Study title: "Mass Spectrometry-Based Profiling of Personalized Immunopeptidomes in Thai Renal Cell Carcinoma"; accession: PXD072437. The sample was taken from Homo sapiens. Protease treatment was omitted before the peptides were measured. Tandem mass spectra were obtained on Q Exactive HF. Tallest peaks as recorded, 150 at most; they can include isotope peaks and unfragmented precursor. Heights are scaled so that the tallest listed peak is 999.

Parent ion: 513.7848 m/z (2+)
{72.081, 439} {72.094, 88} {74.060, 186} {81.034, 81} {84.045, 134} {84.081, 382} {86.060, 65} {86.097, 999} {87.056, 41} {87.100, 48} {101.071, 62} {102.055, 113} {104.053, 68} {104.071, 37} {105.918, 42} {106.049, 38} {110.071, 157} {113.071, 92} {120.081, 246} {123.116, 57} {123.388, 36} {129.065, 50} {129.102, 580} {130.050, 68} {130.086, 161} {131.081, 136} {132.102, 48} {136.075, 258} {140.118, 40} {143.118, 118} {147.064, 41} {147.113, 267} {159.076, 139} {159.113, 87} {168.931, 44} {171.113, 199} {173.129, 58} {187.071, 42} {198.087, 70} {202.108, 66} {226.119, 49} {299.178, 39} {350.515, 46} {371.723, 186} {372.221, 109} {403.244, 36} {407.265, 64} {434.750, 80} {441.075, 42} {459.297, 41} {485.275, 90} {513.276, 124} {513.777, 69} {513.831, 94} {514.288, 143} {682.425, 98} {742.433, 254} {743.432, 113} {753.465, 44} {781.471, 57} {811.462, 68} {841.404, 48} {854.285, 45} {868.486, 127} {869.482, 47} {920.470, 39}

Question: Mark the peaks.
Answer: 147.113 (y1 +K); 407.265 (y3 +FL); 682.425 (y5 +FK); 811.462 (y6 +E); 868.486 (y7 +G); 434.750 (y7(2+)); 485.275 (y8(2+) +T); 159.076 (b2 +GT); 129.102 (y1-18); 130.086 (y1-17); 198.087 (b3-18); 131.081 (a2); 74.060 (immonium T); 84.045 (immonium E-18); 84.081 (immonium K-17); 86.097 (immonium L/I); 102.055 (immonium E); 120.081 (immonium F); 87.100 (immonium L/I isotope); 869.482 (y7 isotope)

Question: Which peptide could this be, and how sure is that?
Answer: GTGEFKFLK [very strong]

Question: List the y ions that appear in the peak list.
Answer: y1, y3, y5, y6, y7 and y8.

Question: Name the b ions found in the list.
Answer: b2.